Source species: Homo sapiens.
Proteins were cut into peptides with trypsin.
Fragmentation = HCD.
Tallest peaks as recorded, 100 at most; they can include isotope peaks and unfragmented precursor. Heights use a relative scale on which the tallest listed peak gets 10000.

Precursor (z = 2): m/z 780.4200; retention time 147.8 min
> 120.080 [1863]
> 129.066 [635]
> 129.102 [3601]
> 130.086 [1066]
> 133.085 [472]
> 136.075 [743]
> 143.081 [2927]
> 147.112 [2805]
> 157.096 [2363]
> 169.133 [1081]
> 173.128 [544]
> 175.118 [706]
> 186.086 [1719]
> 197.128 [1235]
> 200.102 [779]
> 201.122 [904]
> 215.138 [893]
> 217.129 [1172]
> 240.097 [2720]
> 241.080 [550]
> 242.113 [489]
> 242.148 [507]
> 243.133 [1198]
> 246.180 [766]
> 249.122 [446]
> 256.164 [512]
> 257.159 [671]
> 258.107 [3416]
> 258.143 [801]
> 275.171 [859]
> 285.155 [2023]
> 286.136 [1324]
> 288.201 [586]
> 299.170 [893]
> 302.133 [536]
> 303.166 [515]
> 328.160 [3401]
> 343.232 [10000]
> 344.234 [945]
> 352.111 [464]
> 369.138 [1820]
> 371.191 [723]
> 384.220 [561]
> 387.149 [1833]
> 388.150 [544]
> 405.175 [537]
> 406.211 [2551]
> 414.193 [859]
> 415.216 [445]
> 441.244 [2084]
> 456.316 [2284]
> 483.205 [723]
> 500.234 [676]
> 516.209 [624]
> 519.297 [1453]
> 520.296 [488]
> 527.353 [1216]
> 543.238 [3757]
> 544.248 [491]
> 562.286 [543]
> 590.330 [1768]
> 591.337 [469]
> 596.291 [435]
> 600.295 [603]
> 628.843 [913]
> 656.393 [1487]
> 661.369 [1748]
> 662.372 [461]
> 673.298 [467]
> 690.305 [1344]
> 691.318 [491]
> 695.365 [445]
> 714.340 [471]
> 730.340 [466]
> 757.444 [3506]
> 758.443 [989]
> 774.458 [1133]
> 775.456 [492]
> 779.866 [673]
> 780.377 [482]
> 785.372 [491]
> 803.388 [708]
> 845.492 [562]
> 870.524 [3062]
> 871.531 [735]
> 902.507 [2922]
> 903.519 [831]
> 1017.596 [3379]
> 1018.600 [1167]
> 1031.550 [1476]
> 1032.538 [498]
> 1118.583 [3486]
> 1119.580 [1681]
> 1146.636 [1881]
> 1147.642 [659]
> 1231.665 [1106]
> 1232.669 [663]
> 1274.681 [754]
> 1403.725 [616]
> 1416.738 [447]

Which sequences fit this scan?
(+43.01)-IEQEFLTEALPVK
Chance of being right: 0.99

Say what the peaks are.
* 343.232 = y3
* 543.238 = b4
* 129.102 = a1
* 757.444 = y7
* 258.107 = internal EQ
* 1017.596 = y9
* 870.524 = y8
* 147.112 = y1
* 240.097 = internal EQ-H2O
* 157.096 = b1
* 456.316 = y4
* 1146.636 = y10
* 120.080 = imm. F
* 387.149 = internal EQE
* 369.138 = internal EQE-H2O
* 656.393 = y6
* 690.305 = b5
* 286.136 = b2
* 197.128 = internal PV
* 527.353 = y5
* 1018.600 = y9 isotope
* 169.133 = internal PV-CO
* 130.086 = y1-NH3
* 758.443 = y7 isotope
* 344.234 = y3 isotope
* 628.843 = y11-H2O^2
* 215.138 = internal LT
* 414.193 = b3
* 258.143 = a2
* 246.180 = y2
* 871.531 = y8 isotope
* 803.388 = b6
* 1147.642 = y10 isotope
* 1403.725 = y12
* 388.150 = internal EQE isotope
* 405.175 = internal QEF
* 302.133 = internal TEA
* 785.372 = b6-H2O
* 415.216 = internal LTEA

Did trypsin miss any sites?
There are none.

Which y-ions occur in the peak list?
y1, y2, y3, y4, y5, y6, y7, y8, y9, y10 and y12.

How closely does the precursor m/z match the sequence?
The calculated m/z comes out at 780.4194, for an error of +0.8 ppm.